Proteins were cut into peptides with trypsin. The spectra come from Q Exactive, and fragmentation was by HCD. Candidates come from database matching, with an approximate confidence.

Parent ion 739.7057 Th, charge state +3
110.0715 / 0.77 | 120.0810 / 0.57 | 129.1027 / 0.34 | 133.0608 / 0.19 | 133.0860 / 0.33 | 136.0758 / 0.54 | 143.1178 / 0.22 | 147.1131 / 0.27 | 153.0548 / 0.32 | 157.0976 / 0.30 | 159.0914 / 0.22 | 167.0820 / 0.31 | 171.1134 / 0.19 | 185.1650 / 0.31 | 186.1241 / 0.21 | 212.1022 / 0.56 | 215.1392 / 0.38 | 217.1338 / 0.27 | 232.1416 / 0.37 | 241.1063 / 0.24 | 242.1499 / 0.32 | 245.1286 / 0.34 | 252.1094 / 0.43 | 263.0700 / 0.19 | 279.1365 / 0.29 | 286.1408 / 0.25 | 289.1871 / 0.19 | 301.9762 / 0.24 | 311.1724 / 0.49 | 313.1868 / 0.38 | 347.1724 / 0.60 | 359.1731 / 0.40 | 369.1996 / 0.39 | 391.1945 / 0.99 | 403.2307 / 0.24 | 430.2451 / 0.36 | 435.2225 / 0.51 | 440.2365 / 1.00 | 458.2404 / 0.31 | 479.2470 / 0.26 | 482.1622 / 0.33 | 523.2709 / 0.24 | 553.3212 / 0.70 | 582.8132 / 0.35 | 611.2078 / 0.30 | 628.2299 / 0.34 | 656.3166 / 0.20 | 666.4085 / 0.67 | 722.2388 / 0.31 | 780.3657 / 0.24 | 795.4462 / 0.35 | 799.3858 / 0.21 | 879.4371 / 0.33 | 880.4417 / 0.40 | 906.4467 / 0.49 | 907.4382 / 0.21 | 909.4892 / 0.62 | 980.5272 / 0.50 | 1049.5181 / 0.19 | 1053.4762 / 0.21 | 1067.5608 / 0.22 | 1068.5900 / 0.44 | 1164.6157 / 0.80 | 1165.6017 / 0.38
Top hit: FPNVYGIDM[+15.9949]PSANELIAHGR (probable)
Modifications: oxidation on M9; Calculated mass: 2216.0684 Da; Matched intensity: 50%; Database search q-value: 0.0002; Residues whose order the peaks leave open: F1-P2, Y5-D8, G19-R20
Interpreted peaks: 232.1416 (y2), 369.1996 (y3), 440.2365 (y4), 553.3212 (y5), 666.4085 (y6), 795.4462 (y7), 909.4892 (y8), 980.5272 (y9), 1067.5608 (y10), 1164.6157 (y11), 582.8132 (y11++), 245.1286 (b2), 359.1731 (b3), 458.2404 (b4), 906.4467 (b8), 1053.4762 (b9), 217.1338 (a2), 430.2451 (a4), 143.1178 (int. GI-CO), 171.1134 (int. GI), 212.1022 (int. PN), 263.0700 (int. DM[+15.9949]), 286.1408 (int. GID), 311.1724 (int. PNV), 110.0715 (immonium H), 120.0810 (immonium F), 136.0758 (immonium Y)